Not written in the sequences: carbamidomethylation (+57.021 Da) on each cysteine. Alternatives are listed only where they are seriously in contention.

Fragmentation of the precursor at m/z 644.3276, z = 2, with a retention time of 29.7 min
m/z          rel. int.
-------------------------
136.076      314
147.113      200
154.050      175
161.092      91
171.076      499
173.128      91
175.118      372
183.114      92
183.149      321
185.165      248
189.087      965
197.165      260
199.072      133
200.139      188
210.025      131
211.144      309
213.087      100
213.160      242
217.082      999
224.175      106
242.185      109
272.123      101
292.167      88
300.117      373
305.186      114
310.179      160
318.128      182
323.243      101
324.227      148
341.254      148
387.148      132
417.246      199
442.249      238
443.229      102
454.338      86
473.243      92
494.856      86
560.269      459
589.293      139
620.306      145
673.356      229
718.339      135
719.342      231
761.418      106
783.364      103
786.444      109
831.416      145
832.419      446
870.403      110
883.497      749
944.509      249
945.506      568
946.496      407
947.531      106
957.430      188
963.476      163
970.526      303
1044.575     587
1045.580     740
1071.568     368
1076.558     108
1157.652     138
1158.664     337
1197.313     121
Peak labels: 147.11 is y1 +K | 310.18 is y2 +Y | 473.24 is y3 +Y | 560.27 is y4 +S | 673.36 is y5 +I | 786.44 is y6 +L | 883.50 is y7 +P | 442.25 is y7++ | 970.53 is y8 +S | 1071.57 is y9 +T | 217.08 is b2 +SE | 318.13 is b3 +T | 292.17 is y2-H2O | 199.07 is b2-H2O | 300.12 is b3-H2O | 387.15 is b4-H2O | 189.09 is a2 | 324.23 is internal PLI | 136.08 is imm(Y)
Best match: SETSPLISYYK
Est. probability: 99%
Modifications: none
Chemical formula: C59H90N12O20
Theoretical neutral mass: 1286.6394 Da
Matched intensity: 40%
Backbone bonds with an ion: 9 of 10
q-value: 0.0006
Order not shown by the fragments: S1-E2
Probably co-isolated: KLVIIEGDLER (2+), giving 175.12 is y1 | 242.19 is b2 | 341.25 is b3 | 417.25 is y3 | 454.34 is b4 | 589.29 is y5 | 718.34 is y6 | 831.42 is y7 | 944.51 is y8

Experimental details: Enzyme: trypsin. The data were collected using HCD fragmentation.